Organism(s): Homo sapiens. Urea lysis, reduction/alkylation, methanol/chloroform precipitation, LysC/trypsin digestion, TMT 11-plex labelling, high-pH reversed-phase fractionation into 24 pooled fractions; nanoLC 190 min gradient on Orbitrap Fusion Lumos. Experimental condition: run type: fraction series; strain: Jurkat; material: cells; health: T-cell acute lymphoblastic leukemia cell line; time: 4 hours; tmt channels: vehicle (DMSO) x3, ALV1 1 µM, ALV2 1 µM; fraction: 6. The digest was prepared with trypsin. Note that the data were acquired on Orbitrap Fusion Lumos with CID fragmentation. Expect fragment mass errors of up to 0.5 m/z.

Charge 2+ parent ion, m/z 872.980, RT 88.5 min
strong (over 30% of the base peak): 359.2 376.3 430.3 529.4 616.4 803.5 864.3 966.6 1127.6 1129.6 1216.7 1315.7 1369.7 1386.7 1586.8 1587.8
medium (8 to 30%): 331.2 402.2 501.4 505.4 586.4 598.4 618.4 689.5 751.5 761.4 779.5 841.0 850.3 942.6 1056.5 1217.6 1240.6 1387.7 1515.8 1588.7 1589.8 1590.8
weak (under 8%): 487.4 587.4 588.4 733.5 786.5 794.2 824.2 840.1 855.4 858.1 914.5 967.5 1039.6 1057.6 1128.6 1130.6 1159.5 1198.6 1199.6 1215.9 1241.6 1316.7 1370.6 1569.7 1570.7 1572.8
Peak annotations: 376.3 = y1 +K(+229.16) | 505.4 = y2 +E | 618.4 = y3 +L | 689.5 = y4 +A | 803.5 = y5 +N | 966.6 = y6 +Y | 1129.6 = y7 +Y | 1216.7 = y8 +S | 1315.7 = y9 +V | 1386.7 = y10 +A | 359.2 = b1 +(+229.16)-E | 430.3 = b2 +A | 529.4 = b3 +V | 616.4 = b4 +S | 779.5 = b5 +Y | 942.6 = b6 +Y | 1056.5 = b7 +N | 1127.6 = b8 +A | 1240.6 = b9 +L | 1369.7 = b10 +E | 487.4 = y2-H2O | 786.5 = y5-NH3 | 1198.6 = y8-H2O | 598.4 = b4-H2O | 761.4 = b5-H2O | 1039.6 = b7-NH3 | 331.2 = a1 | 402.2 = a2 | 501.4 = a3 | 588.4 = a4 | 751.5 = a5 | 914.5 = a6 | 864.3 = p-H2O^2 | 967.5 = y6+i | 1057.6 = b7+i | 1128.6 = b8+i | 1130.6 = y7+i | 1217.6 = y8+i | 1241.6 = b9+i | 1316.7 = y9+i | 1370.6 = b10+i | 1387.7 = y10+i
Leading candidate: (+229.16)-EAVSYYNALEK(+229.16) [very high, 99%]
PTMs: a TMT 6/10/11-plex tag on the N-terminus and a TMT 6/10/11-plex tag on K11
Elemental formula: C74[13C]8H127N15[15N]2O24
Calculated mass: 1743.9449 Da
Intensity explained: 80%
Taxon: Homo sapiens
Precursor neutral mass: 1743.945 Da
Stretches of unproven order: none